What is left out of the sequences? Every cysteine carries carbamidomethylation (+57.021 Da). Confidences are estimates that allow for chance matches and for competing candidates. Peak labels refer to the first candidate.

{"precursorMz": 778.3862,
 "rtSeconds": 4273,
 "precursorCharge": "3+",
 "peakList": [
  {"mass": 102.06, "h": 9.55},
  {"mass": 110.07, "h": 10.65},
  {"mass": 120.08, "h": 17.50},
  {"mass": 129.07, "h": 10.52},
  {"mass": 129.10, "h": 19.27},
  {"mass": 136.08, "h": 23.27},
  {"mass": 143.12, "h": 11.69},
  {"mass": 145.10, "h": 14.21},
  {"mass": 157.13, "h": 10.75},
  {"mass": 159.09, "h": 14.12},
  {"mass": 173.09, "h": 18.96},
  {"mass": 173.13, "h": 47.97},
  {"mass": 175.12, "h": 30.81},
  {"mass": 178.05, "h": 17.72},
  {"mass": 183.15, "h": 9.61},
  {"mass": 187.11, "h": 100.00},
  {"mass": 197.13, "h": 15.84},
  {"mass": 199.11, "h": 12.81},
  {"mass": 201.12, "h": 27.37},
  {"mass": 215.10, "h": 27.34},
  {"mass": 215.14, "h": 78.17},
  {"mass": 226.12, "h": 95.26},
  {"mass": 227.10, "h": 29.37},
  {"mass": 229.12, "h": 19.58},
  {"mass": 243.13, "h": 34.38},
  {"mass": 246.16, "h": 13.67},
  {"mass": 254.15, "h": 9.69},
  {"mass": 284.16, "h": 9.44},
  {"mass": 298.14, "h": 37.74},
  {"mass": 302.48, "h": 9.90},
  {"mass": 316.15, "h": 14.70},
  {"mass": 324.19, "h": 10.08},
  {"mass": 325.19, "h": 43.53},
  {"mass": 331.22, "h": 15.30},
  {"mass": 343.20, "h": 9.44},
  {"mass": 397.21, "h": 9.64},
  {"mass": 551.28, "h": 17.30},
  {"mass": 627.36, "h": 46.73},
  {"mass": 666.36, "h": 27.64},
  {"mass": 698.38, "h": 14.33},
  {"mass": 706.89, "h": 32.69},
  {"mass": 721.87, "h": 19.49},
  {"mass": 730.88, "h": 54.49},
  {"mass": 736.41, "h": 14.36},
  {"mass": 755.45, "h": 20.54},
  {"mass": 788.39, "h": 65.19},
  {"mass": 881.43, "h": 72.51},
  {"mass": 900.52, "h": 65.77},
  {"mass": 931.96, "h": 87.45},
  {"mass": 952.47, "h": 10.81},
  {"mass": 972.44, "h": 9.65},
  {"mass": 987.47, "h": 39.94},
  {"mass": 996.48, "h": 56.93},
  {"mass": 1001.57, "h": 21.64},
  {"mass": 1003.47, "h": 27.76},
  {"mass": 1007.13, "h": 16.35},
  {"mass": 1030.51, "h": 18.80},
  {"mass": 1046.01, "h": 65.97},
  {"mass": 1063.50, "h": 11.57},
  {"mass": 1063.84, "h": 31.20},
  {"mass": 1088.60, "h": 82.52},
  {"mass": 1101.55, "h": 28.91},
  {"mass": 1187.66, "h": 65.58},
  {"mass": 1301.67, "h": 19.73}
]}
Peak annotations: [(175.12, "y1+"), (331.22, "y2+"), (666.36, "y12++"), (730.88, "y13++"), (788.39, "y14++"), (881.43, "y15++"), (931.96, "y16++"), (996.48, "y17++"), (1046.01, "y18++"), (243.13, "b2+"), (736.41, "y6-NH3+"), (721.87, "y13-H2O++"), (987.47, "y17-H2O++"), (324.19, "b3-H2O+"), (102.06, "a1+"), (215.14, "a2+"), (120.08, "imm(F)"), (159.09, "imm(W)")]
Candidate: EIVETWDESSGSFLPVPERR
Confidence: high
Formula: C103H157N27O35 | Calculated mass: 2332.1335 Da | Bonds covered: 9 of 19 | Protein match: Collagen alpha-1(VII) chain (COL7A1, Q02388) | Protein's organism: Homo sapiens | Precursor neutral mass: 2332.137 Da
Probable co-eluting peptide: DVTVTAIGIGDMFHEKHESENLYSIACDKPQQVR/5 at m/z 778.38, with b2+ 215.10, b3+ 316.15, y5+ 627.36, y6+ 755.45, y8+ 1030.51, y9+ 1101.55, y11+ 1301.67

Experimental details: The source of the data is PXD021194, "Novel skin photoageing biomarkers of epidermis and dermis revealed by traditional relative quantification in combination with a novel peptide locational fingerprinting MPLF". The sample originates from Homo sapiens. Enzymatic digestion was performed using trypsin. Spectra from Q Exactive.